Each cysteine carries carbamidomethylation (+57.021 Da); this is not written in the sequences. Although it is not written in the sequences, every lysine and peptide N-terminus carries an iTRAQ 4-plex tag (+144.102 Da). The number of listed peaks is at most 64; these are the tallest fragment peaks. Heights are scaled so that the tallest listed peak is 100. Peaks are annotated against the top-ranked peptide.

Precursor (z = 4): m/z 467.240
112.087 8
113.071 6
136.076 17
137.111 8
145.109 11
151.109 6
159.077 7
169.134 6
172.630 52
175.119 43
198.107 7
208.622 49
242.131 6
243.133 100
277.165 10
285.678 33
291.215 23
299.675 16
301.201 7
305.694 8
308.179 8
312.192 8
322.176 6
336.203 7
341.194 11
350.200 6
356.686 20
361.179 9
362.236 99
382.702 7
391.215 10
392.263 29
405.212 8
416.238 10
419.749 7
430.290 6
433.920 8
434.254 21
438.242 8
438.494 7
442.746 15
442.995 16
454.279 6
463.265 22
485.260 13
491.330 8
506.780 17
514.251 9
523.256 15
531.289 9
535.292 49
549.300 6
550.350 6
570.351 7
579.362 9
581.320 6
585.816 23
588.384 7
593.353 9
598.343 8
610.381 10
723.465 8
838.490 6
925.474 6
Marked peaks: 112.087 (R-NH3 immonium), 136.076 (Y immonium), 145.109 (intact tag), 151.109 (b1++), 159.077 (int(TG)), 175.119 (y1), 208.622 (b2++), 243.133 (b3-H3PO4++), 299.675 (b4-H3PO4++), 305.694 (y3++), 350.200 (b5-H3PO4++), 362.236 (y4++), 416.238 (b2), 419.749 (y5++), 430.290 (y2-NH3), 442.746 (precursor-H3PO4++++), 442.995 (precursor-H3PO4++++ iso1), 463.265 (y6++), 485.260 (b3-H3PO4), 506.780 (y7++), 523.256 (b9-H3PO4++), 535.292 (y8++), 585.816 (y9++), 593.353 (y3-NH3), 598.343 (b4-H3PO4), 610.381 (y3), 723.465 (y4), 838.490 (y5)
Likeliest peptide: RDS[Phospho]LTGSSDLYKR, probability 0.99
Intensity explained: 60%
Cleavages seen: 10 of 12
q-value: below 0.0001
Source protein: Pumilio homolog 1 (Pum1, Q80U78)
Observed mass: 1864.931 Da

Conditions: The sample was obtained from Mus musculus. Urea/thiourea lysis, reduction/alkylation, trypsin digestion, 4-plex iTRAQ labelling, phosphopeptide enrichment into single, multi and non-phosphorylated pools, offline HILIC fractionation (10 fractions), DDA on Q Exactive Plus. The sample: material: primary astrocytes; extract: singly phosphorylated peptides; fraction: 2. The proteins were cleaved with trypsin.